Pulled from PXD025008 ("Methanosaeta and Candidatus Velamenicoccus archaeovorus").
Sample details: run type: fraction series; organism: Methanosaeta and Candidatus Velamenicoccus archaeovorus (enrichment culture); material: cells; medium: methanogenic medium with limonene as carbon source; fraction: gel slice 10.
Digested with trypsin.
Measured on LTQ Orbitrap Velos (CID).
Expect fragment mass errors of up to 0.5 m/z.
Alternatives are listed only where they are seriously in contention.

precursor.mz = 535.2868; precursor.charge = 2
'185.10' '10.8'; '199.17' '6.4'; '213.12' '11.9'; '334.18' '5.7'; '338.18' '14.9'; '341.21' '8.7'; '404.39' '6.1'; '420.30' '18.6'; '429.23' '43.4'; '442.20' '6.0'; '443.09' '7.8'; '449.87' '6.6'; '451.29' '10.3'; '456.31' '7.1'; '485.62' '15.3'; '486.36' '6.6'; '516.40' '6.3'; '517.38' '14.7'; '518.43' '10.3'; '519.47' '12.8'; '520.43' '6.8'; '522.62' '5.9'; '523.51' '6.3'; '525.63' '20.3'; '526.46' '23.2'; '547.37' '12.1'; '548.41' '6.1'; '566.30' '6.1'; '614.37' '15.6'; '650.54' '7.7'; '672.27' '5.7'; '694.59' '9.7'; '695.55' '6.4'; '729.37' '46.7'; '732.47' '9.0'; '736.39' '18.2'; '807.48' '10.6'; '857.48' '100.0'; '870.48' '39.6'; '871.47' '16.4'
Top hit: VLQDYLYR - 0.99
Mods: none
Elemental formula: C50H76N12O14
Monoisotopic mass: 1068.5604 Da
Mass error: -1.3 ppm
Order taken from the database: V1-L2, Y7-R8
Ions assigned:
m/z 338.18: y2
m/z 451.29: y3
m/z 614.37: y4
m/z 729.37: y5
m/z 857.48: y6
m/z 429.23: y6^2+
m/z 213.12: b2
m/z 341.21: b3
m/z 456.31: b4
m/z 732.47: b6
m/z 420.30: y6-H2O^2+
m/z 185.10: a2
m/z 526.46: precursor-H2O^2+